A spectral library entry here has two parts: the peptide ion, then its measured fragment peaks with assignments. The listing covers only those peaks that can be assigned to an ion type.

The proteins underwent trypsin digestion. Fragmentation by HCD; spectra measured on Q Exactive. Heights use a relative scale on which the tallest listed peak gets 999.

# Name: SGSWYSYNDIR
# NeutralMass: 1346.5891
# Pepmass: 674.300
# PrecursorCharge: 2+
m/z (Th)   Rel. Int.  Ion
117.066    38         a2
136.076    340        Y immonium
145.061    148        b2
158.092    65         y1-NH3
159.091    999        W immonium
175.119    251        y1
214.082    49         b3-H2O
223.107    76         internal YS-CO
232.092    111        b3
246.123    170        internal SW-CO
251.102    46         internal YS
256.107    62         internal SW-H2O
271.176    29         y2-NH3
274.118    122        internal SW
288.202    689        y2
390.176    87         a4
400.161    118        b4-H2O
403.229    30         y3
418.171    31         b4
480.172    36         internal SYND
517.272    62         y4
563.224    29         b5-H2O
680.334    146        y5
767.367    620        y6
912.419    38         y7-H2O
913.410    30         y7-NH3
930.430    600        y7
1116.510   75         y8
//
Confidence: 99%

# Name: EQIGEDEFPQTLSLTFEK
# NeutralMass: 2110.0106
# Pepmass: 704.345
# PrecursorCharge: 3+
m/z (Th)   Rel. Int.  Ion
147.113    289        y1
173.128    115        internal LS-CO
187.071    306        internal GE
187.144    179        internal TL-CO
197.128    300        internal TL-H2O
198.123    205        internal PQ-CO
201.123    160        internal LS
215.139    143        internal TL
217.082    116        internal ED-CO
221.128    125        internal TF-CO
226.118    999        internal PQ
240.097    892        b2-H2O
241.082    162        b2-NH3
245.076    509        internal ED
249.123    212        internal TF
258.108    641        b2
258.144    302        y2-H2O
276.155    229        y2
277.118    211        internal EF
284.087    117        internal GED-H2O
284.160    196        internal TLS-H2O
300.155    251        internal IGE
302.098    302        internal GED
302.171    117        internal TLS
309.155    331        internal PQT-H2O
327.166    413        internal PQT
353.182    396        b3-H2O
371.192    131        b3
392.145    155        internal DEF
410.203    253        b4-H2O
415.181    265        internal IGED
423.223    432        y3
431.139    232        internal GEDE
524.271    455        y4
524.787    108        y9-H2O²⁺
573.314    360        y10-H2O²⁺
573.808    384        y10-NH3²⁺
582.318    702        y10²⁺
637.355    257        y5
724.386    924        y6
801.325    196        b7
837.471    456        y7
930.383    110        b8-H2O
938.518    891        y8
948.392    204        b8
1049.552   215        y9-NH3
1066.576   269        y9
1145.620   293        y10-H2O
1163.630   728        y10
//
Confidence: 99%

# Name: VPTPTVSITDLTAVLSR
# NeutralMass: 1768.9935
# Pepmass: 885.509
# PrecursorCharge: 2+
m/z (Th)   Rel. Int.  Ion
169.133    303        a2
171.113    227        internal AV
173.128    66         internal TV-CO
175.119    176        y1
181.097    241        internal PT-H2O
183.113    110        internal TV-H2O
197.128    518        b2
199.107    437        internal PT
201.123    259        internal TV
215.139    56         internal IT
229.118    135        internal DL
262.151    59         y2
270.180    61         a3
280.165    277        b3-H2O
298.176    388        b3
375.235    110        y3
385.208    159        internal PTVS
478.265    113        b5-H2O
496.276    93         b5
545.340    92         y5
646.388    140        y6
736.918    312        y14²⁺
759.471    316        y7
778.437    124        y15-H2O²⁺
835.966    54         y16²⁺
836.472    77         y16²⁺ iso1
874.498    209        y8
876.498    58         precursor-H2O²⁺
975.546    660        y9
1088.630   294        y10
1175.662   999        y11
1274.731   308        y12
1375.778   183        y13
1472.830   716        y14
1573.880   296        y15
//
Confidence: 90%

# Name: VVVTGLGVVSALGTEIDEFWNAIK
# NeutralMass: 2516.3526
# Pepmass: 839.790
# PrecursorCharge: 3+
m/z (Th)   Rel. Int.  Ion
199.144    999        b2
201.123    321        internal VT
213.086    124        internal TE-H2O
228.134    267        internal GLG
229.118    157        internal ID
231.097    165        internal TE
240.134    180        internal VTG-H2O
245.076    167        internal DE
254.150    129        internal TGL-H2O
258.144    150        internal VTG
260.197    189        y2
272.160    205        internal TGL
298.212    199        b3
301.129    112        internal WN
327.202    154        internal GLGV
331.233    273        y3
357.213    121        internal VVTG
371.228    220        internal VTGL
428.250    330        y4-NH3
438.272    114        b5-H2O
445.276    477        y4
456.281    109        b5
569.365    135        b6
598.392    107        a7
608.378    169        b7-H2O
626.387    526        b7
631.356    369        y5
725.454    382        b8
778.423    292        y6
907.471    236        y7
1022.491   528        y8
1135.578   404        y9
1264.629   190        y10
1404.680   141        y12-H2O
1405.684   168        y12-H2O iso1
1422.685   453        y12
//
Confidence: 99%